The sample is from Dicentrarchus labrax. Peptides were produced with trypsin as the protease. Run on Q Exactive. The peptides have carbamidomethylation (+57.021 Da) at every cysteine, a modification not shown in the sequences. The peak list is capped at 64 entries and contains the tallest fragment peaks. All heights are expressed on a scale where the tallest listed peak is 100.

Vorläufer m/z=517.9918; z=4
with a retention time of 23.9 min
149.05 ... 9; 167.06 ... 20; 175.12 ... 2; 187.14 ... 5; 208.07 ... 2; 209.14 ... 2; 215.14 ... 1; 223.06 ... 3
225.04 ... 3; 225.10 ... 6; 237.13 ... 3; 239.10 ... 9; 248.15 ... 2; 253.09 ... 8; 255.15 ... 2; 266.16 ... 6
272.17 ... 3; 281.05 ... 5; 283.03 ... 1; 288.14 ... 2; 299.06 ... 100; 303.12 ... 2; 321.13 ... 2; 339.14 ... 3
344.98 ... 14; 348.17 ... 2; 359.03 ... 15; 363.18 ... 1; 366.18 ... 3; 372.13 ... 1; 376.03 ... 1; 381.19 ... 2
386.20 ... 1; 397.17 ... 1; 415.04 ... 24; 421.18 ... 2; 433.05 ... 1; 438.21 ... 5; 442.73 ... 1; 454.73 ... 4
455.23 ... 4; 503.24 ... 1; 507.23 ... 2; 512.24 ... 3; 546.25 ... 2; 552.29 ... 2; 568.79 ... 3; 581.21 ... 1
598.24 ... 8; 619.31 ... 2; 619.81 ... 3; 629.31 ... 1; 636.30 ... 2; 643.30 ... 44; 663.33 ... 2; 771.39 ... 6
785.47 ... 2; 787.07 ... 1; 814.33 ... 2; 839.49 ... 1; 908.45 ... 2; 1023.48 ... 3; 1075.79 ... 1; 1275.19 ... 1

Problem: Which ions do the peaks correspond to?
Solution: 175.12 -> y1; 272.17 -> y2; 546.25 -> y4; 643.30 -> y5; 771.39 -> y6; 386.20 -> y6^2+; 908.45 -> y7; 454.73 -> y7^2+; 1023.48 -> y8; 512.24 -> y8^2+; 568.79 -> y9^2+; 619.31 -> y10^2+; 339.14 -> b3; 438.21 -> b4; 598.24 -> b5; 255.15 -> y2-NH3; 503.24 -> y8-H2O^2+; 321.13 -> b3-H2O; 421.18 -> b4-NH3; 581.21 -> b5-NH3; 814.33 -> b7-H2O; 366.18 -> int(LDH); 372.13 -> int(PCN); 381.19 -> int(DHK); 397.17 -> int(HVC); 455.23 -> y7^2+ 13C; 619.81 -> y10^2+ 13C

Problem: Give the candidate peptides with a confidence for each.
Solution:
1) NSHVCFSTLDHKPCNPR (confidence 0.99)

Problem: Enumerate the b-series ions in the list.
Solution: b3, b4 and b5.

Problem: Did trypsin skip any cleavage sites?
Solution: Count: 0.

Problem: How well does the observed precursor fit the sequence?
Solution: That is an error of +0.7 ppm, since the calculated m/z is 517.9915.

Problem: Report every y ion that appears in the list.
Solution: y1, y2, y4, y5, y6, y7, y8, y9 and y10.